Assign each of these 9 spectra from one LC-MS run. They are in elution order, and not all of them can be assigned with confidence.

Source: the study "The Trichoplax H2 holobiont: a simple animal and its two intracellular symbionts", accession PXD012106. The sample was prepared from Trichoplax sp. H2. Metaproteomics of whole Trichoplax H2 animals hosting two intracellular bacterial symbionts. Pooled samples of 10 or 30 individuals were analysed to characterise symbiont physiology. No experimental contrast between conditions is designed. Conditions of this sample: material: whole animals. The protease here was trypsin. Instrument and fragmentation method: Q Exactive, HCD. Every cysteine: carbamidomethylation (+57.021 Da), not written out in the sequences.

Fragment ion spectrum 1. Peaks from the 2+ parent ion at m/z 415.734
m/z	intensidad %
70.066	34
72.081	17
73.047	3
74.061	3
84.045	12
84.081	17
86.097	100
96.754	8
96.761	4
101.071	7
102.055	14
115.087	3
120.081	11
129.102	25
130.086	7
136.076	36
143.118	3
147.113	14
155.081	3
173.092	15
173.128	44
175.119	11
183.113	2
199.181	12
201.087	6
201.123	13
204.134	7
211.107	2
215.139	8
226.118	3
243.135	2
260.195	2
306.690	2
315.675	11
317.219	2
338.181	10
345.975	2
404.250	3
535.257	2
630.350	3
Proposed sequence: TVPEISGK
ID confidence: probable, 95%
Peak labels:
* 147.11 = y1
* 204.13 = y2
* 404.25 = y4
* 630.35 = y6
* 315.68 = y6(2+)
* 201.12 = b2
* 129.10 = y1-H2O
* 130.09 = y1-NH3
* 183.11 = b2-H2O
* 74.06 = a1
* 173.13 = a2
* 215.14 = internal EI-CO
* 243.14 = internal EI
* 70.07 = immonium P
* 72.08 = immonium V
* 84.05 = immonium E-H2O
* 84.08 = immonium K-NH3
* 86.10 = immonium L/I
* 102.06 = immonium E

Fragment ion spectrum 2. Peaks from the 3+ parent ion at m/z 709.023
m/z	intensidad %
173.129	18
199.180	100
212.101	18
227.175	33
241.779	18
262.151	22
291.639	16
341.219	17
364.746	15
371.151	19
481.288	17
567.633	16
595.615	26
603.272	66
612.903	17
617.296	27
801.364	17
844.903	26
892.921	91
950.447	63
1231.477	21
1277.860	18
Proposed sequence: LLNPSGEVTHSTSAKPDESR
ID confidence: uncertain, 60%
Peak labels:
* 262.15 = y2
* 603.27 = y5
* 892.92 = y17(2+)
* 595.62 = y17(3+)
* 227.18 = b2
* 341.22 = b3
* 199.18 = a2
* 212.10 = internal NP

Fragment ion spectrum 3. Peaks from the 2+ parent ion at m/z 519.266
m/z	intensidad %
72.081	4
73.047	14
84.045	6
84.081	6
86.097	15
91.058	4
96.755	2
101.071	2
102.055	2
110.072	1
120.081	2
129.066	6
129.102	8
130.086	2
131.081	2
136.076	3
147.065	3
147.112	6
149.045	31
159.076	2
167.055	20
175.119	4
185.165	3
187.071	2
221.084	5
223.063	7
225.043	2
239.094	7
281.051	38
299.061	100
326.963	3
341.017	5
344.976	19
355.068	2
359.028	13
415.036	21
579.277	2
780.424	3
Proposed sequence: EQGSTFGAIK
ID confidence: uncertain, 60%
Peak labels:
* 147.11 = y1
* 780.42 = y8
* 129.10 = y1-H2O
* 130.09 = y1-NH3
* 102.06 = a1
* 84.05 = immonium E-H2O
* 84.08 = immonium K-NH3
* 86.10 = immonium L/I
* 101.07 = immonium Q
* 120.08 = immonium F

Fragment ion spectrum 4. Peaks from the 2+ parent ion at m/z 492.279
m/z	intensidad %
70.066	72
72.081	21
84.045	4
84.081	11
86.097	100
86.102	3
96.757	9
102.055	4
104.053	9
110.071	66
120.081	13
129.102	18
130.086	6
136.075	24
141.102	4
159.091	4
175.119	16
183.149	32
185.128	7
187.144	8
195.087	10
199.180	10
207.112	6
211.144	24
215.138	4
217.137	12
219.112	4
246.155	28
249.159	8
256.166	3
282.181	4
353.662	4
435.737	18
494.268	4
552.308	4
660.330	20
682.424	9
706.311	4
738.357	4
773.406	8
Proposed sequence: IPLAEVDAR
ID confidence: secure, 99%
Peak labels:
* 175.12 = y1
* 246.16 = y2
* 660.33 = y6
* 773.41 = y7
* 435.74 = y8(2+)
* 211.14 = b2
* 183.15 = a2
* 185.13 = internal LA
* 282.18 = internal PLA
* 70.07 = immonium P
* 72.08 = immonium V
* 84.05 = immonium E-H2O
* 86.10 = immonium L/I
* 102.06 = immonium E

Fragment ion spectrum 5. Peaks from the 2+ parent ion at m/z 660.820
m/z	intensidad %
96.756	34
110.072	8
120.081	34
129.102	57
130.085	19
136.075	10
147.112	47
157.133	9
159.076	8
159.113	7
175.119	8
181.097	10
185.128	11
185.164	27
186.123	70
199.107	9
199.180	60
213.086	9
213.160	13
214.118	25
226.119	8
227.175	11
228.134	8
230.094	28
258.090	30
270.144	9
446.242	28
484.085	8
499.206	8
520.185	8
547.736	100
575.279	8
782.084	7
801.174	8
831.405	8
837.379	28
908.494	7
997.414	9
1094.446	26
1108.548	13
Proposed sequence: ILPCFDEPAMK
ID confidence: secure, 99%
Peak labels:
* 147.11 = y1
* 446.24 = y4
* 575.28 = y5
* 837.38 = y7
* 997.41 = y8
* 499.21 = y8(2+)
* 1094.45 = y9
* 547.74 = y9(2+)
* 227.18 = b2
* 129.10 = y1-H2O
* 130.09 = y1-NH3
* 199.18 = a2
* 230.09 = internal PC-CO
* 258.09 = internal PC
* 520.19 = internal PCFD
* 120.08 = immonium F

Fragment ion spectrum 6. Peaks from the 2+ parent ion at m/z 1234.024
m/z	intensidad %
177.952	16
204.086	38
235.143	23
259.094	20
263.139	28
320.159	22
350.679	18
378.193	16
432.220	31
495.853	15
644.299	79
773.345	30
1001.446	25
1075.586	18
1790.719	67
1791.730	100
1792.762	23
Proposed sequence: YVGVEEPDGEDFEVEEPDEGAR
ID confidence: probable, 90%
Peak labels:
* 432.22 = y4
* 644.30 = y6
* 773.35 = y7
* 1001.45 = y9
* 1790.72 = y16
* 263.14 = b2
* 320.16 = b3
* 235.14 = a2
* 259.09 = internal EE
* 1791.73 = y16 iso1

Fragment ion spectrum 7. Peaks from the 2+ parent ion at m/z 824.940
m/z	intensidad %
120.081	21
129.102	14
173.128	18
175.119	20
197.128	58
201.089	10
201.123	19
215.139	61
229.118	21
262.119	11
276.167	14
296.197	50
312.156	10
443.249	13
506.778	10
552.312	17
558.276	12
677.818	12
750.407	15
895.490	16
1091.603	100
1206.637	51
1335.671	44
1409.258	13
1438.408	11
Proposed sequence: LTVEDPVTLEYITR
ID confidence: secure, 99%
Peak labels:
* 175.12 = y1
* 276.17 = y2
* 552.31 = y4
* 895.49 = y7
* 1091.60 = y9
* 1206.64 = y10
* 1335.67 = y11
* 215.14 = b2
* 443.25 = b4
* 558.28 = b5
* 197.13 = b2-H2O
* 296.20 = b3-H2O
* 173.13 = internal TV-CO
* 201.12 = internal TV
* 229.12 = internal VE
* 312.16 = internal DPV

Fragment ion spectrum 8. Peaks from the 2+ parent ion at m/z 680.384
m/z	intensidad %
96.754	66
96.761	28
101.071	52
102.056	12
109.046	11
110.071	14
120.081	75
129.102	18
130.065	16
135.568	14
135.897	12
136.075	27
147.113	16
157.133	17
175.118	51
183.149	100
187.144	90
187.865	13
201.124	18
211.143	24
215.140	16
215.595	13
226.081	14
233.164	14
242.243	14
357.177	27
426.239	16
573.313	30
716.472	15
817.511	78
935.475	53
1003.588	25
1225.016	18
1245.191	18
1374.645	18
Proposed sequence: LDQWTTTLLLR
ID confidence: probable, 90%
Peak labels:
* 175.12 = y1
* 817.51 = y7
* 1003.59 = y8
* 357.18 = b3
* 201.12 = a2
* 101.07 = immonium Q

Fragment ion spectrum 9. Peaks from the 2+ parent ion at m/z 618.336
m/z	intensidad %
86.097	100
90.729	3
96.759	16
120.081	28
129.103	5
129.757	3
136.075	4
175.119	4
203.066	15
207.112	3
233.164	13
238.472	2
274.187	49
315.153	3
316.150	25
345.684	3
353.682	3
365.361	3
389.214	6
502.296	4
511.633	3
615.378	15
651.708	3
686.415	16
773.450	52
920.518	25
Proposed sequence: SDLFSALIDVR
ID confidence: secure, 99%
Peak labels:
* 175.12 = y1
* 274.19 = y2
* 389.21 = y3
* 502.30 = y4
* 615.38 = y5
* 686.42 = y6
* 773.45 = y7
* 920.52 = y8
* 203.07 = b2
* 316.15 = b3
* 86.10 = immonium L/I
* 120.08 = immonium F